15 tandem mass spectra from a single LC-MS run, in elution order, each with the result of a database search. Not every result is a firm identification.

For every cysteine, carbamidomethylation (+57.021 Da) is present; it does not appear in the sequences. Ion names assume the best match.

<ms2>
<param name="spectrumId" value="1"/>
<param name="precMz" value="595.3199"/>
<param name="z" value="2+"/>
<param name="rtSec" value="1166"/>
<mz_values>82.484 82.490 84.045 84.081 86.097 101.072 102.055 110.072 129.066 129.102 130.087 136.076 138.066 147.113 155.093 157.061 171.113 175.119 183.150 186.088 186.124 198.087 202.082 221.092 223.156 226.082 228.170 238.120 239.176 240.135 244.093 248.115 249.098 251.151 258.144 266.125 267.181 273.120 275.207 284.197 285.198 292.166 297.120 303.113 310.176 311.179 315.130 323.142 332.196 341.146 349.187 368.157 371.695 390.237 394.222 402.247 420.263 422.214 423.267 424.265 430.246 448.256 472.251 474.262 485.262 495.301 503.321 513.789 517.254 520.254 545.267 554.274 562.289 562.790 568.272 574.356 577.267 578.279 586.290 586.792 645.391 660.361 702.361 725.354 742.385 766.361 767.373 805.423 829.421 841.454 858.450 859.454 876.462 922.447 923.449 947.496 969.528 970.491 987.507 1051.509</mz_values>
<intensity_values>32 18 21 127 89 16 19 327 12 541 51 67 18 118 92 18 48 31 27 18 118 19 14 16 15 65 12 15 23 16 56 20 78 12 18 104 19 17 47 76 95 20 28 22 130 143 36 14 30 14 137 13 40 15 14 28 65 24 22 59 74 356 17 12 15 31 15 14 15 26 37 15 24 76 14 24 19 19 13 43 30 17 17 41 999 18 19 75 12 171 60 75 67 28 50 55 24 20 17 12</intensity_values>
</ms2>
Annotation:
m/z 175.12: y1 +R
m/z 402.25: y3 +NI
m/z 742.39: y6 +PNE
m/z 371.70: y6++
m/z 841.45: y7 +V
m/z 513.79: y9++ +GK
m/z 221.09: b2 +YG
m/z 349.19: b3 +K
m/z 448.26: b4 +V
m/z 725.35: y6-NH3
m/z 430.25: b4-H2O
m/z 420.26: a4
m/z 341.15: internal PNE
m/z 568.27: internal PNENI
m/z 84.05: immonium E-H2O
m/z 84.08: immonium K-NH3
m/z 86.10: immonium L/I
m/z 102.06: immonium E
m/z 136.08: immonium Y
Possible sequences: {"YGKVPNENIR": "very strong"}
Mods: none | Precursor mass error: +0.1 ppm | Explained intensity: 38% | Source protein: Histone-lysine N-methyltransferase Smyd1 (Smyd1, P97443) | Residues: 96-105

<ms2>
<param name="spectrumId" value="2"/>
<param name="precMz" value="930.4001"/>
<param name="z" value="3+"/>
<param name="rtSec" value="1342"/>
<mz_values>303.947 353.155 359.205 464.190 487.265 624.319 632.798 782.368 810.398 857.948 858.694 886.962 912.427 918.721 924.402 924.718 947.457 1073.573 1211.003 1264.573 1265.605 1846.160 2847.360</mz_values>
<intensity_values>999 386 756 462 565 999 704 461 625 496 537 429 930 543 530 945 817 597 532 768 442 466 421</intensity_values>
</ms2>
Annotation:
m/z 359.21: y3 +SPR
m/z 487.27: y4 +Q
m/z 624.32: y5 +H
m/z 810.40: y6 +W
m/z 947.46: y7 +H
m/z 1264.57: y10 +STE
m/z 632.80: y10++
m/z 782.37: y13++ +EAV
m/z 858.69: y21+++
m/z 353.16: b3 +QSH
m/z 464.19: b4-NH3
m/z 924.40: p-H2O+++
m/z 924.72: p-NH3+++
Possible sequences: {"QSHQNEEEEDEAVSTEHWHQSPR": "strong"}
Mods: none | Precursor mass error: +2.7 ppm | Explained intensity: 59% | Source protein: Histidine-rich calcium-binding protein (Hrc, Q9WVE4) | Residues: 389-411

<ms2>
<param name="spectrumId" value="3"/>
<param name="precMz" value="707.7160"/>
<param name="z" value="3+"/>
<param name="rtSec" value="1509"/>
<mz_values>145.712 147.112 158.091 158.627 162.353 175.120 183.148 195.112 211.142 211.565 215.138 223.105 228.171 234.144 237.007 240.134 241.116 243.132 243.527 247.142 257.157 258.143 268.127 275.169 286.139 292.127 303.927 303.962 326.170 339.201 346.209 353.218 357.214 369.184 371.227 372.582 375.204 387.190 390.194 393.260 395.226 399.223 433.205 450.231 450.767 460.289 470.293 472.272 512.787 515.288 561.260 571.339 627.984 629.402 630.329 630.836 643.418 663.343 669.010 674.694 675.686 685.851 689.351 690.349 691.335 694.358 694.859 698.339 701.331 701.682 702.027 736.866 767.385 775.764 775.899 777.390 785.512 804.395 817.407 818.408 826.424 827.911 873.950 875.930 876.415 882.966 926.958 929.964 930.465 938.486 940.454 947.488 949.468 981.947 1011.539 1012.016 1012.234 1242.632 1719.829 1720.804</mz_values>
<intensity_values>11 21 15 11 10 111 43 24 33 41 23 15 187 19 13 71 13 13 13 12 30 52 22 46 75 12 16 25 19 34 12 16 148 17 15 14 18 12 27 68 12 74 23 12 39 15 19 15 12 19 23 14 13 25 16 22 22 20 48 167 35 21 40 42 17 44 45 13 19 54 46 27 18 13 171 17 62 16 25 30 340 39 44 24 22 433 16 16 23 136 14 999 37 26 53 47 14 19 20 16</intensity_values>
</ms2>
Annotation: no ion series assigned
Possible sequences: not identified

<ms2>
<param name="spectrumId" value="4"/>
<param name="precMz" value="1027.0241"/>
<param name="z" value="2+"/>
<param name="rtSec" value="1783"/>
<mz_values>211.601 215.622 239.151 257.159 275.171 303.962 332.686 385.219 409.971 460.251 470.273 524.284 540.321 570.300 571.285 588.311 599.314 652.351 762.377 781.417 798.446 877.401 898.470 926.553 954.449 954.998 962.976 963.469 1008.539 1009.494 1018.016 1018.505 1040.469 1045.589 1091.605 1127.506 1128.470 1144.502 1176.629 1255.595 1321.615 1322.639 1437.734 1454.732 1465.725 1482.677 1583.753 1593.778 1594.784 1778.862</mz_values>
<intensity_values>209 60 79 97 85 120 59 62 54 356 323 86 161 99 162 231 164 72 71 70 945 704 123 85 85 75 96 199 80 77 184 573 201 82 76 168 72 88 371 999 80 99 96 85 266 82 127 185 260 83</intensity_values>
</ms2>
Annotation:
m/z 275.17: y2 +QK
m/z 460.25: y4 +GQ
m/z 588.31: y5 +Q
m/z 798.45: y7 +PI
m/z 926.55: y8 +K
m/z 1176.63: y10 +YS
m/z 1454.73: y12 +YD
m/z 1583.75: y13 +E
m/z 470.27: b4
m/z 599.31: b5 +E
m/z 762.38: b6 +Y
m/z 877.40: b7 +D
m/z 1040.47: b8 +Y
m/z 1127.51: b9 +S
m/z 1255.60: b10 +K
m/z 1465.73: b12 +PI
m/z 1593.78: b13 +Q
m/z 1778.86: b15 +GQ
m/z 257.16: y2-H2O
m/z 385.22: y3-H2O
m/z 571.29: y5-NH3
m/z 781.42: y7-NH3
m/z 239.15: b2-NH3
m/z 1437.73: a12
m/z 1018.02: p-H2O++
m/z 1018.51: p-NH3++
m/z 524.28: internal PIQGQ
m/z 1594.78: b13 iso1
Possible sequences: {"VRVDEYDYSKPIQGQQK": "very strong"}
Mods: none | Precursor mass error: +2.9 ppm | Explained intensity: 77% | Source protein: Succinate dehydrogenase [ubiquinone] flavoprotein subunit, mitochondrial (Sdha, Q8K2B3) | Residues: 599-615

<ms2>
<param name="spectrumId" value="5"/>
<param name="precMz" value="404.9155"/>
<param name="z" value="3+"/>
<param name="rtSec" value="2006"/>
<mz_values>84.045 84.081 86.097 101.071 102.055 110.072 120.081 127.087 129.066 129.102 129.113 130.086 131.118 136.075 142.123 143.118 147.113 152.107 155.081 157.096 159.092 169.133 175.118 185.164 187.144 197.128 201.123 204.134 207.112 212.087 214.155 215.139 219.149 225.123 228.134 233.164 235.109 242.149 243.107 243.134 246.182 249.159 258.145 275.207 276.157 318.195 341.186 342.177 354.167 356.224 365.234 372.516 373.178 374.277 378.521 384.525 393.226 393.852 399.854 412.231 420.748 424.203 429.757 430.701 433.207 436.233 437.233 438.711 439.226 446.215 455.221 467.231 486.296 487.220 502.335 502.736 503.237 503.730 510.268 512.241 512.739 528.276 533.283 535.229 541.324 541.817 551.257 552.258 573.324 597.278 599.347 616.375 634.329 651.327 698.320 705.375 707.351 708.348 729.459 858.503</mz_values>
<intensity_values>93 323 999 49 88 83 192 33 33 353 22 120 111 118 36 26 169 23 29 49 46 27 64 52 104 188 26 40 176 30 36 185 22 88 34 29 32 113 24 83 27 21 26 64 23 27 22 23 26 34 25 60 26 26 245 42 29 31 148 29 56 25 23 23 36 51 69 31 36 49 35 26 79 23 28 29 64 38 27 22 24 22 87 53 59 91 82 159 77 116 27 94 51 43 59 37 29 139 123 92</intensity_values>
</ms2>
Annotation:
m/z 147.11: y1 +K
m/z 729.46: y6
m/z 365.23: y6++
m/z 858.50: y7 +E
m/z 429.76: y7++
m/z 356.22: b6++
m/z 129.10: y1-H2O
m/z 130.09: y1-NH3
m/z 420.75: y7-H2O++
m/z 541.32: y9-H2O++
m/z 541.82: y9-NH3++
m/z 342.18: internal VNQ
m/z 84.05: immonium E-H2O
m/z 84.08: immonium K-NH3
m/z 86.10: immonium L/I
m/z 101.07: immonium Q
m/z 102.06: immonium E
Possible sequences: {"LLQEKVNQLK": "moderate", "LQLEKVNQLK": "very weak"}
Two adjacent residues could be the other way round.

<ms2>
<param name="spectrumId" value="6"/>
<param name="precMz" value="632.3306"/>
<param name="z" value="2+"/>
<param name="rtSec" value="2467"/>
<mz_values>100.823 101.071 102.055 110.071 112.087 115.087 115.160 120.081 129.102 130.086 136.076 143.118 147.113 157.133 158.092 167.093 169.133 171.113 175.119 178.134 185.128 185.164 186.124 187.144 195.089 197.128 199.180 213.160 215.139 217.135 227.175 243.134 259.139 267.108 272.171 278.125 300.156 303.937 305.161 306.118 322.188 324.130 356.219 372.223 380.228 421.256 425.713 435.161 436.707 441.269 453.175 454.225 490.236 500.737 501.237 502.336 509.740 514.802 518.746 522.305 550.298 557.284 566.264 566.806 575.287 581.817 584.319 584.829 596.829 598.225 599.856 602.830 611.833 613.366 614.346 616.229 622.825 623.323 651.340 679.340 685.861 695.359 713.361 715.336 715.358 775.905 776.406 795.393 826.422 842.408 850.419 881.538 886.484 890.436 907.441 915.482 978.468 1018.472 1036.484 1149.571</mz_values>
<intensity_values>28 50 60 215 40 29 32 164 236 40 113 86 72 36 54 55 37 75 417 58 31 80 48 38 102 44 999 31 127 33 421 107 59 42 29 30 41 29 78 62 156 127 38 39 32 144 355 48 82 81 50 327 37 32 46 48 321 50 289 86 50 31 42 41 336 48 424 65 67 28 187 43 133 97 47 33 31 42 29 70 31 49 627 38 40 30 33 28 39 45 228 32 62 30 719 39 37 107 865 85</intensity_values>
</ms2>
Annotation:
m/z 175.12: y1 +R
m/z 322.19: y2 +F
m/z 421.26: y3 +V
m/z 584.32: y4 +Y
m/z 713.36: y5 +E
m/z 850.42: y6 +H
m/z 425.71: y6++
m/z 907.44: y7 +G
m/z 454.23: y7++
m/z 1036.48: y8 +E
m/z 518.75: y8++
m/z 1149.57: y9 +L
m/z 575.29: y9++
m/z 227.18: b2 +LL
m/z 356.22: b3 +E
m/z 550.30: b5 +GH
m/z 679.34: b6 +E
m/z 842.41: b7 +Y
m/z 158.09: y1-NH3
m/z 305.16: y2-NH3
m/z 1018.47: y8-H2O
m/z 509.74: y8-H2O++
m/z 199.18: a2
m/z 522.31: a5
m/z 622.83: p-H2O++
m/z 167.09: internal GH-CO
m/z 195.09: internal GH
m/z 215.14: internal LE-CO
m/z 243.13: internal LE
m/z 267.11: internal HE
m/z 300.16: internal LEG
m/z 306.12: internal EGH-H2O
m/z 324.13: internal EGH
m/z 453.18: internal EGHE
m/z 102.06: immonium E
m/z 110.07: immonium H
m/z 112.09: immonium R-NH3
m/z 120.08: immonium F
m/z 136.08: immonium Y
m/z 623.32: p-H2O++ iso1
Possible sequences: {"LLEGHEYVFR picked at isotope +1": "strong"}
Mods: none | Explained intensity: 74%

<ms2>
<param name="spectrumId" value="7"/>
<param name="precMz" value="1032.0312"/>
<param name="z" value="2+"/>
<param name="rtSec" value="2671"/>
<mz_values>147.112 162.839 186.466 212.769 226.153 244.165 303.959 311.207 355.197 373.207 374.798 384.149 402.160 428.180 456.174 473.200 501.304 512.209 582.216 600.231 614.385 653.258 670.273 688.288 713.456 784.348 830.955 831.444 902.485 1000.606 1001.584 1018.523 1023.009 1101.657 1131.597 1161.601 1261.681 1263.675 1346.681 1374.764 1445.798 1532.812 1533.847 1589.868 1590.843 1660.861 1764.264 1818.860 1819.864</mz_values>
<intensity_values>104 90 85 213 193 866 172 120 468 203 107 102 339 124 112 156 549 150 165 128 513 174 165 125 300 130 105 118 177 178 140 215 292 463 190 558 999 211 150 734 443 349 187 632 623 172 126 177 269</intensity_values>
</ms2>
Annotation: no ion series assigned
Possible sequences: unknown
Seems to contain ions of: ATNDAGSALCTSSIVIKEPK/2 at m/z 1031.53, with y1 147.11, y2 244.17, y3 373.21, b4 402.16, b5 473.20, y4 501.30, y5 614.39, b8 688.29, y6 713.46, y9 1000.61, y10 1101.66, y11 1261.68, y12 1374.76, y13 1445.80

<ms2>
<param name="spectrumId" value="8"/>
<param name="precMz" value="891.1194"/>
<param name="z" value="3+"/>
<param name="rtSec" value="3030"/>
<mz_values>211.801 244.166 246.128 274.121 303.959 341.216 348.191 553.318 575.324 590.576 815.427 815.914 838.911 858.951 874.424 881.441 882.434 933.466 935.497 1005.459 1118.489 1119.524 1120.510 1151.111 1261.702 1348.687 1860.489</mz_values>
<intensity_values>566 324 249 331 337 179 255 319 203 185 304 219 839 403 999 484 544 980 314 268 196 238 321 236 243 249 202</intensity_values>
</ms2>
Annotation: no ion series assigned
Possible sequences: unassigned

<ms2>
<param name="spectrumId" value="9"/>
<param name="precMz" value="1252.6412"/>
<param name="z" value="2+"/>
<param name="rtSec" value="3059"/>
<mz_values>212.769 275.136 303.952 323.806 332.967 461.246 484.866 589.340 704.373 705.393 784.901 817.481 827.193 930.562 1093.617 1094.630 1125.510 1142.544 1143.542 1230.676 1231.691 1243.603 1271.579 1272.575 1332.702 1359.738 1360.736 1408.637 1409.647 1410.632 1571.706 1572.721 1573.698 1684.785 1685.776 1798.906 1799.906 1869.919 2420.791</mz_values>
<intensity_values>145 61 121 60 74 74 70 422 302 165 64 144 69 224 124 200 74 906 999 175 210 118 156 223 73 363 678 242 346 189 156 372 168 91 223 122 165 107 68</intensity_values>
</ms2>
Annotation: no ion series assigned
Possible sequences: unidentified
Seems to contain ions of: KYEVLALLYHEPPEDDKASQR/2 at m/z 1251.13, with y4 461.25, y5 589.34, y6 704.37, b7 817.48, b8 930.56, y10 1142.54, y11 1271.58, b11 1359.74, y12 1408.64, y13 1571.71, y14 1684.79

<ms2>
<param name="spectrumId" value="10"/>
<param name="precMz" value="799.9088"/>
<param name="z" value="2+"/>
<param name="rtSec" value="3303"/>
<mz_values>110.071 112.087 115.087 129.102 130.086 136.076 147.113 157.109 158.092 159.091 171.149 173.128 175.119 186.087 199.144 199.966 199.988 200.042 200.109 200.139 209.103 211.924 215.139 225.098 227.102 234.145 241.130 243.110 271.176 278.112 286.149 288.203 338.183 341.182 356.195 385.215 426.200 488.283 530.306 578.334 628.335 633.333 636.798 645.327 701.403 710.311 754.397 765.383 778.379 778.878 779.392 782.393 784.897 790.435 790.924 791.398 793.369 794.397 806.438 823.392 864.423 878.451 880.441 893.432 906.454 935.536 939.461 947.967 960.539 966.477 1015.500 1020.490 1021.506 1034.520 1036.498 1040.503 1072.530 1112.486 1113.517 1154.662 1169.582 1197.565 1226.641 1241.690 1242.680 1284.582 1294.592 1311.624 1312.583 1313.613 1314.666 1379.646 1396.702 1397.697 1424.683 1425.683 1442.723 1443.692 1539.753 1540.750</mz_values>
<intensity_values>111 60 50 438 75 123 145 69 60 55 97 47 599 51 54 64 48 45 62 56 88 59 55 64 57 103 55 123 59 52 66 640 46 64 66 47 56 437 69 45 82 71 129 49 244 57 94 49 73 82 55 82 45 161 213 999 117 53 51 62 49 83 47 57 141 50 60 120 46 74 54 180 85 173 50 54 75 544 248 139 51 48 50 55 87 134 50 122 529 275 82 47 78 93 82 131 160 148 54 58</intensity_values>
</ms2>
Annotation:
m/z 175.12: y1 +R
m/z 288.20: y2 +I
m/z 806.44: y6
m/z 966.48: y7 +C
m/z 1226.64: y9 +IF
m/z 1442.72: y11 +ES
m/z 286.15: b2 +RE
m/z 633.33: b5 +SIF
m/z 793.37: b6 +C
m/z 906.45: b7 +I
m/z 1034.52: b8 +Q
m/z 1197.57: b9 +Y
m/z 1311.62: b10 +N
m/z 1424.68: b11 +I
m/z 157.11: y1-H2O
m/z 158.09: y1-NH3
m/z 271.18: y2-NH3
m/z 385.22: y3-NH3
m/z 1425.68: y11-NH3
m/z 1294.59: b10-NH3
m/z 878.45: a7
m/z 1169.58: a9
m/z 1396.70: a11
m/z 791.40: p-NH3++
m/z 112.09: immonium R-NH3
m/z 136.08: immonium Y
m/z 1397.70: a11 iso1
Possible sequences: {"RESIFCIQYNIR": "very strong"}
Mods: only the fixed ones | Precursor mass error: -0.3 ppm | Explained intensity: 36%

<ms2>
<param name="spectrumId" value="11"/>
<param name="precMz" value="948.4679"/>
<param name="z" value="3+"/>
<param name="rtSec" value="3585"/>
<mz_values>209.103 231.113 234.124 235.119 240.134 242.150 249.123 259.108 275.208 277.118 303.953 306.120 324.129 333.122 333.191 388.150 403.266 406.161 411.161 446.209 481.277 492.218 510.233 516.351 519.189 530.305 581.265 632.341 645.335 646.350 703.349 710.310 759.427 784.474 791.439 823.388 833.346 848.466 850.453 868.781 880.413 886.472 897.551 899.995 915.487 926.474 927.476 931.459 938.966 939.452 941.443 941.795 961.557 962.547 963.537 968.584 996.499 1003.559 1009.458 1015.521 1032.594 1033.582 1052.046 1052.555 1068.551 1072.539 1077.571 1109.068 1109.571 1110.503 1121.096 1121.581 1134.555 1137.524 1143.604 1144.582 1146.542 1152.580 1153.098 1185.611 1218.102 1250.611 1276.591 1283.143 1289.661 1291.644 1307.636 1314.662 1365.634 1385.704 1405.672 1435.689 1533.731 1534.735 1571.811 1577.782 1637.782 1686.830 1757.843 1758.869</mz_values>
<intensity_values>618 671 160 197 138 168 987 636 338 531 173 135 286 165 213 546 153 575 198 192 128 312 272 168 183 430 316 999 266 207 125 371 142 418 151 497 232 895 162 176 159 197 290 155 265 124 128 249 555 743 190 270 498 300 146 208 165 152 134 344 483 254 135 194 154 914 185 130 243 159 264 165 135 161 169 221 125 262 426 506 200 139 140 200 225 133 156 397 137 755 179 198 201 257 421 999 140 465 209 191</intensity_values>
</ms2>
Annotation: no ion series assigned
Possible sequences: not identified
Seems to contain ions of: EFEMSNLQSKIEDEQALGM(ox)QLQKK/3 at m/z 947.47, with y2 275.21, b2 277.12, y3 403.27, b3 406.16, y4 516.35, y6 791.44, y7 848.47, y9 1032.59, b11 1307.64

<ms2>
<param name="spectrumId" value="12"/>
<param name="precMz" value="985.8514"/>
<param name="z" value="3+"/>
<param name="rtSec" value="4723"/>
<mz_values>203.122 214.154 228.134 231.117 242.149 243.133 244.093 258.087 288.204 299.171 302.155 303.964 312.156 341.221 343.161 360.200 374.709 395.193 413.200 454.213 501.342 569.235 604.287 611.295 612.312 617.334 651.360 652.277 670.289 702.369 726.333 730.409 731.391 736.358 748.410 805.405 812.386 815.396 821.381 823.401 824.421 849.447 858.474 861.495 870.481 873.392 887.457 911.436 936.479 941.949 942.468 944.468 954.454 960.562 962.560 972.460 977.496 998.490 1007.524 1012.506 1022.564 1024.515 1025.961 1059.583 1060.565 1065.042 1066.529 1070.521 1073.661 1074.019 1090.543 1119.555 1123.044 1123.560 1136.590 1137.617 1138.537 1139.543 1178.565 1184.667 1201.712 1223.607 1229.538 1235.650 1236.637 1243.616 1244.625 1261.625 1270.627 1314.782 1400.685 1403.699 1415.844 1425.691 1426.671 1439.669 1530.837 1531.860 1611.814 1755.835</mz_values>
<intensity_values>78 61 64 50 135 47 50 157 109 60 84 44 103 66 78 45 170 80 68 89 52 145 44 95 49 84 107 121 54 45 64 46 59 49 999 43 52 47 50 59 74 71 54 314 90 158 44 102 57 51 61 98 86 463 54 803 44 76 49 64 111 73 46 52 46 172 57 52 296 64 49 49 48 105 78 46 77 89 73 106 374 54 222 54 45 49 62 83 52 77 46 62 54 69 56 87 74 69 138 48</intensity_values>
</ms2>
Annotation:
m/z 651.36: y5
m/z 748.41: y6 +P
m/z 374.71: y6++
m/z 861.50: y7 +L
m/z 960.56: y8 +V
m/z 1073.66: y9 +I
m/z 1201.71: y10 +Q
m/z 1314.78: y11 +I
m/z 1415.84: y12 +T
m/z 1530.84: y13 +D
m/z 611.30: b5
m/z 726.33: b6 +D
m/z 873.39: b7 +F
m/z 972.46: b8 +V
m/z 1229.54: b10 +PC
m/z 1425.69: b12 +PV
m/z 821.38: b14++ +DT
m/z 941.95: b16++ +IQ
m/z 998.49: b17++ +I
m/z 730.41: y6-H2O
m/z 731.39: y6-NH3
m/z 1184.67: y10-NH3
m/z 954.45: b8-H2O
m/z 1261.63: b22-NH3++
m/z 944.47: a8
m/z 214.15: internal IQ-CO
m/z 242.15: internal IQ
m/z 243.13: internal LE
m/z 312.16: internal PVD
m/z 341.22: internal QIV
m/z 454.21: internal VPCP
m/z 670.29: internal PCPVDT
Possible sequences: {"CLSHLDFVPCPVDTIQIVLPPHLER": "strong"}
Mods: only the fixed ones | Precursor mass error: +6.0 ppm | Explained intensity: 55% | Source protein: Ryanodine receptor 1 (Ryr1, E9PZQ0) | Residues: 846-870

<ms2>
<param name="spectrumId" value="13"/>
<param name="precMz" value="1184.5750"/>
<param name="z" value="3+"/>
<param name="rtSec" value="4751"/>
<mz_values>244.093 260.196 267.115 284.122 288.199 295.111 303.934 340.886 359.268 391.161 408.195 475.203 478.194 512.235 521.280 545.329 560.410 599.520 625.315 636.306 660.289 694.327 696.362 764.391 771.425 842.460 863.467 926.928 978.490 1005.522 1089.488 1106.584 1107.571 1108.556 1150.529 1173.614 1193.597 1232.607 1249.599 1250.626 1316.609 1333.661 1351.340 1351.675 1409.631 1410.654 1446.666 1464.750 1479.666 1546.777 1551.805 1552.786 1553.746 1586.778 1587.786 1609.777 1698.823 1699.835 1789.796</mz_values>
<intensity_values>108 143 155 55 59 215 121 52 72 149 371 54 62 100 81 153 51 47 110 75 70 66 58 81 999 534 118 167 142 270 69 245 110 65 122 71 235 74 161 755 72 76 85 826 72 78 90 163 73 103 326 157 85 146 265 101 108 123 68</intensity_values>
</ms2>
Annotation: no ion series assigned
Possible sequences: none found

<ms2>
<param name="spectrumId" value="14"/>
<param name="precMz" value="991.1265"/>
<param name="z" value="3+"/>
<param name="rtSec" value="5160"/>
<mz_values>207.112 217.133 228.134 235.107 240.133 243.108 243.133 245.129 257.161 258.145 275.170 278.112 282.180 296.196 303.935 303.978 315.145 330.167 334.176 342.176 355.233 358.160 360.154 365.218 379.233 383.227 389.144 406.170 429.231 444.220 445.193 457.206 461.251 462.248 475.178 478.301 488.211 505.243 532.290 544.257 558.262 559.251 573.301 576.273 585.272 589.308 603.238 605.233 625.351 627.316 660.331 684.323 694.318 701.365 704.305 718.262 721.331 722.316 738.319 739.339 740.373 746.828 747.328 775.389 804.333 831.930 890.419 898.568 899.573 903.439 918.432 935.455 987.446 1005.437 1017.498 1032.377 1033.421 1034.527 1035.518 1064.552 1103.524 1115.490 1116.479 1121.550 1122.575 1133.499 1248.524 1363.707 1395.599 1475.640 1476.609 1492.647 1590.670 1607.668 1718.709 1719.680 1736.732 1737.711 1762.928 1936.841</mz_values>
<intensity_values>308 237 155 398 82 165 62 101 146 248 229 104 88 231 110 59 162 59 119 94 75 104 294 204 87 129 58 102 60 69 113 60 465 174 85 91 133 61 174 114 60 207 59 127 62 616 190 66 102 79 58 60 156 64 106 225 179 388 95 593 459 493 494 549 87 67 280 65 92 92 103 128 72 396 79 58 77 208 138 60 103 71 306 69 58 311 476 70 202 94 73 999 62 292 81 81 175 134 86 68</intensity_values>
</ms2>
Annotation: no ion series assigned
Possible sequences: unidentified

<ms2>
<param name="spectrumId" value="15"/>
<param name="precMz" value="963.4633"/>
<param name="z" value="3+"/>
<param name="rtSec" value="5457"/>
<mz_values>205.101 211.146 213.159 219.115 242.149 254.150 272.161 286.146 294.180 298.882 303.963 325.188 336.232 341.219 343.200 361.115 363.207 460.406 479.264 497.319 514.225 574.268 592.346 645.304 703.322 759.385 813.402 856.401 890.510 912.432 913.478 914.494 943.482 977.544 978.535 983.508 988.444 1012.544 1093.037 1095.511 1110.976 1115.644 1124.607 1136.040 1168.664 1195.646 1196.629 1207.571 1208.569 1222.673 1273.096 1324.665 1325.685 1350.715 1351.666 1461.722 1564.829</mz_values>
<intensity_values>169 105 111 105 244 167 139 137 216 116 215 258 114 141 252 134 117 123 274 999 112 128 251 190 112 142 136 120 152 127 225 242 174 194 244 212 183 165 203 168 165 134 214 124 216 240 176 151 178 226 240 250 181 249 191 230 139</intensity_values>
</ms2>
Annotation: no ion series assigned
Possible sequences: unassigned

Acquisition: The sample derives from Mus musculus. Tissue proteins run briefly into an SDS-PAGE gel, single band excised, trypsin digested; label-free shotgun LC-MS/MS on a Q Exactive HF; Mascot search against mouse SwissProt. The protease here was trypsin. Acquired on Q Exactive HF with HCD.